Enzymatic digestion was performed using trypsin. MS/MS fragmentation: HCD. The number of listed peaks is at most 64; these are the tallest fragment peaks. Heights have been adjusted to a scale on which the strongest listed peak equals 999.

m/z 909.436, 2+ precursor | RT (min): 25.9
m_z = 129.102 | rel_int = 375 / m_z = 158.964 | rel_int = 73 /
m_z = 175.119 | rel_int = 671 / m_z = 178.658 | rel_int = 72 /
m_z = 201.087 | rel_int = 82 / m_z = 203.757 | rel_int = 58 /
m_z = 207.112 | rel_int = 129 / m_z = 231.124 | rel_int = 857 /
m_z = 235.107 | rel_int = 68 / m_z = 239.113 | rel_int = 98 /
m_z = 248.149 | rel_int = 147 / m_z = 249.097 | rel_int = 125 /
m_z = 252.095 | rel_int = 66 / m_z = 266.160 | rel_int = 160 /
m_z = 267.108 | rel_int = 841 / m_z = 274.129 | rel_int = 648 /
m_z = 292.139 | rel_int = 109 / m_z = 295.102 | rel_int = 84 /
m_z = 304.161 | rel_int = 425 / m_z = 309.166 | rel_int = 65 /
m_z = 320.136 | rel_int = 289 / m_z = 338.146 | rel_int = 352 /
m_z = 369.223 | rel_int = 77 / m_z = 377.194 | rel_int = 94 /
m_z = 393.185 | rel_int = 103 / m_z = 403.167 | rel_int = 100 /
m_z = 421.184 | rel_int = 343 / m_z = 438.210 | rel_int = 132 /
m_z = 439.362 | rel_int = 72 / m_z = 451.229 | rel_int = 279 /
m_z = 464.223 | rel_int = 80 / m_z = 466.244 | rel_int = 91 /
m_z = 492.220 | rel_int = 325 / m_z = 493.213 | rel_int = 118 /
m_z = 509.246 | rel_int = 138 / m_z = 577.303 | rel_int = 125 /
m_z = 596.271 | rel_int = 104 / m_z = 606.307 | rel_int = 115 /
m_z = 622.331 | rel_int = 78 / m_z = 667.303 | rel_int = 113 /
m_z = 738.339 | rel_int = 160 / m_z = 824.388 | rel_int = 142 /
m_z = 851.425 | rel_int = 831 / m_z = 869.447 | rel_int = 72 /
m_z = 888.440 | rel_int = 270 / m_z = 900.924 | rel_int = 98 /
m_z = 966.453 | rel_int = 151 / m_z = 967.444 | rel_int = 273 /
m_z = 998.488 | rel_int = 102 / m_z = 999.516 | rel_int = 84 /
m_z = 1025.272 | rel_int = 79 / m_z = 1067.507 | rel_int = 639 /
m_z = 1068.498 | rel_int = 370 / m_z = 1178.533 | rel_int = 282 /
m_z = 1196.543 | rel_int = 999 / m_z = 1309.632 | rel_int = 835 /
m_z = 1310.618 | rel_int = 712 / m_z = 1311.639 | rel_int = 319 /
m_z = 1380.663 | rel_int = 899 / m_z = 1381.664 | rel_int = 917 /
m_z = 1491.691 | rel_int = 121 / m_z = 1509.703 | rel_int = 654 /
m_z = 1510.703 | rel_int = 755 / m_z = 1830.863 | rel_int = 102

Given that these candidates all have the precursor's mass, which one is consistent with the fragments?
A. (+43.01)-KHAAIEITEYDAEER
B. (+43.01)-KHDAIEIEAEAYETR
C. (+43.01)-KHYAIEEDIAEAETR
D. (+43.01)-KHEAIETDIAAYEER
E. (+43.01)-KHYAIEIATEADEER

D fits best. For the b and y ions, the match counts are 4 for A, 3 for B, 3 for C, 17 for D and 4 for E.

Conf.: 0.99
Fragment assignments: y(1) = 175.12 | internal EA = 201.09 | internal AY-CO = 207.11 | internal AY = 235.11 | internal HE-CO = 239.11 | internal HE-H2O = 249.10 | internal HE = 267.11 | b(2)-NH3 = 292.14 | y(2) = 304.16 | b(2) = 309.17 | internal HEA-H2O = 320.14 | internal HEA = 338.15 | b(3)-NH3 = 421.18 | b(3) = 438.21 | internal HEAI = 451.23 | b(4)-NH3 = 492.22 | b(4) = 509.25 | y(4) = 596.27 | b(5) = 622.33 | y(5) = 667.30 | y(6) = 738.34 | y(7) = 851.43 | precursor-NH3^2 = 900.92 | y(8) = 966.45 | b(8) = 967.44 | y(9) = 1067.51 | y(10)-H2O = 1178.53 | y(10) = 1196.54 | y(11) = 1309.63 | y(12) = 1380.66 | y(12) isotope = 1381.66 | y(13)-H2O = 1491.69 | y(13) = 1509.70 | y(13) isotope = 1510.70